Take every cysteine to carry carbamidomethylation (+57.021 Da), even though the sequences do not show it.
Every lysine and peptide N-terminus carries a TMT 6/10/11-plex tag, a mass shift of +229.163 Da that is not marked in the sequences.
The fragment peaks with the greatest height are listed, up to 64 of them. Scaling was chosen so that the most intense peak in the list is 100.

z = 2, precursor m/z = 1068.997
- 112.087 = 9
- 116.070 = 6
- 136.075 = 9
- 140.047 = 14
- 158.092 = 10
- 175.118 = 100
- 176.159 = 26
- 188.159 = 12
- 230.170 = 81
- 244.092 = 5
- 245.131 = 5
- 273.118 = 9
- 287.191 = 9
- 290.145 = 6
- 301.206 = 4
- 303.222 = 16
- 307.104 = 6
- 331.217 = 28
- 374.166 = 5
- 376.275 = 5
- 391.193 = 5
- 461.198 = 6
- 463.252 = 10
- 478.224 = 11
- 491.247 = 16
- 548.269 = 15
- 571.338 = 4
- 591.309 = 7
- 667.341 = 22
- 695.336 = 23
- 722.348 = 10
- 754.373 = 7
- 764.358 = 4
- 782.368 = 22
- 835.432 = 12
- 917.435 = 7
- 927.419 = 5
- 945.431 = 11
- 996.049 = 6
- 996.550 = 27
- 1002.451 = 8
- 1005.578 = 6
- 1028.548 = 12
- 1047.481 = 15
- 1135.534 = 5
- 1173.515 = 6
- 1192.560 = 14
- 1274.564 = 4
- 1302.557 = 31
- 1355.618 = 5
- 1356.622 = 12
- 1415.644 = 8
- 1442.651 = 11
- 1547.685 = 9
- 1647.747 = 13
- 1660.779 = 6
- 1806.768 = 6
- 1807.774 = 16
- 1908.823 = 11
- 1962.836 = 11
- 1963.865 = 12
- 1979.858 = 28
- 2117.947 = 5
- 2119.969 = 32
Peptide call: TCGFSYGGNEIMLSTDR (very high)
Molecular formula: C87[13C]4H142N23[15N]O31S2 | Explained intensity: 65% | Backbone bonds with an ion: 15 of 16 | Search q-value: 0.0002 | Source protein: Eukaryotic translation initiation factor 3 subunit I (v1g239264, A7RM20) | Protein positions: 98-114 | Protein's organism: Nematostella vectensis
Interpreted peaks: y_1+ 175.12; y_2+ 290.15; y_3+ 391.19; y_4+ 478.22; y_5+ 591.31; y_6+ 722.35; y_7+ 835.43; y_10+ 1135.53; y_11+ 1192.56; y_12+ 1355.62; y_13+ 1442.65; y_16+ 1806.77; b_1+ 331.22; b_2+ 491.25; b_3+ 548.27; b_4+ 695.34; b_5+ 782.37; b_6+ 945.43; b_7+ 1002.45; b_9+ 1173.52; b_10+ 1302.56; b_11+ 1415.64; y_1-NH3+ 158.09; y_2-NH3+ 273.12; y_3-NH3+ 374.17; y_4-NH3+ 461.20; b_5-H2O+ 764.36; b_6-H2O+ 927.42; a_1+ 303.22; a_2+ 463.25; a_4+ 667.34; a_5+ 754.37; a_6+ 917.44; a_10+ 1274.56; int. NE 244.09; int. IM 245.13; R-NH3 immonium 112.09; Y immonium 136.08; intact tag 230.17

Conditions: Species: Nematostella vectensis. Sample details: material: decellularized mesoglea (extracellular matrix). Protease: trypsin. Acquired on Q Exactive.